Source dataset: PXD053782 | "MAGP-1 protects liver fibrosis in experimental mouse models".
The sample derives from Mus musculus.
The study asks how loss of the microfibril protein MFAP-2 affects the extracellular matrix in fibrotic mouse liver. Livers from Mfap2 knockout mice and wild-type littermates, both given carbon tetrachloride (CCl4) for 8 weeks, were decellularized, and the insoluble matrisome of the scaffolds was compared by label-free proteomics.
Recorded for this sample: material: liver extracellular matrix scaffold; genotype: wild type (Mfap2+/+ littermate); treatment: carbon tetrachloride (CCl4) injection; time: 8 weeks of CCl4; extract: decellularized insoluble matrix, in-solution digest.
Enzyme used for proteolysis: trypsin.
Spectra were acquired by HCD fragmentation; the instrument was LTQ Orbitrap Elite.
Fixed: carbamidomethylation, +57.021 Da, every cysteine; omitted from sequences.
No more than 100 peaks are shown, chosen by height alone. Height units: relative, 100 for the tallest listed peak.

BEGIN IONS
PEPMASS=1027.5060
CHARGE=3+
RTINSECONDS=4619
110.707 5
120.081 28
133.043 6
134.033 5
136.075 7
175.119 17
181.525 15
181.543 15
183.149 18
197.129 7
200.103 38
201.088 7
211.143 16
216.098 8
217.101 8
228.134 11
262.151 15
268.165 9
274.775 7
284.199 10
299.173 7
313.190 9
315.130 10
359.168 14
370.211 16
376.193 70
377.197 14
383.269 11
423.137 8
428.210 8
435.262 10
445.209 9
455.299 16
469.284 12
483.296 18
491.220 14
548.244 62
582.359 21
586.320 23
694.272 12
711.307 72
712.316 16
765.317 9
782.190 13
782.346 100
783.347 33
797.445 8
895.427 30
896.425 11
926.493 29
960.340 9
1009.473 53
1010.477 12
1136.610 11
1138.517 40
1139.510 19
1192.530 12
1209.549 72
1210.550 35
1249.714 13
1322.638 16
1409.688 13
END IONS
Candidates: {"AQLGIVSQEPILFDCSIAENIAYGDNSR": "high"}
Calculated monoisotopic mass: 3079.4921 Da
Precursor error: +1.3 ppm
Matched intensity: 88%
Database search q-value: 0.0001
Fragment ions: y7 (782.346) | y6 (711.307) | y11 (1209.549) | y3 (376.193) | y5 (548.244) | y9 (1009.473) | y10 (1138.517) | b2 (200.103) | y11 M+1 (1210.550) | y7 M+1 (783.347) | y8 (895.427) | b9 (926.493) | immonium F (120.081) | int PILFD (586.320) | b6 (582.359) | y10 M+1 (1139.510) | int PI-CO (183.149) | b5 (483.296) | y1 (175.119) | b4 (370.211) | int PI (211.143) | a5 (455.299) | y6 M+1 (712.316) | y12 (1322.638) | y2 (262.151) | y3 M+1 (377.197) | y4 (491.220) | y3-NH3 (359.168) | y13 (1409.688) | b12 (1249.714) | y9 M+1 (1010.477) | y11-NH3 (1192.530) | y6-NH3 (694.272) | y8 M+1 (896.425) | int LGIV (383.269) | int NI (228.134) | int LGI (284.199) | int AEN (315.130) | b3 (313.190) | y7-NH3 (765.317) | b8 (797.445) | int FDC (423.137) | int SQ (216.098) | int AE (201.088) | int QLG (299.173) | immonium Y (136.075) | immonium C(cam) (133.043)